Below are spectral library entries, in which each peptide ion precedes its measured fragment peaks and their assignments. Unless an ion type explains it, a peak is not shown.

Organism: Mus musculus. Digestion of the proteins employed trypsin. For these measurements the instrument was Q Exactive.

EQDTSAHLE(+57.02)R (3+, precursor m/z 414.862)
102.055 229 a1
110.072 679 immonium H
131.082 92 SA-CO internal
159.077 49 SA internal
161.092 45 TS-CO internal
171.077 128 TS-H2O internal
175.119 405 y1
189.087 202 TS internal
199.071 220 DT-H2O internal
209.103 77 AH internal
217.082 88 DT internal
240.099 316 b2-H2O
306.167 999 y4^2
341.685 230 y5^2
361.184 239 y2
385.201 451 y6^2
435.726 175 y7^2
474.269 640 y3
484.731 65 y8-NH3^2
493.238 262 y8^2
548.755 210 y9-NH3^2
611.328 522 y4
682.361 183 y5
769.397 176 y6
How sure: good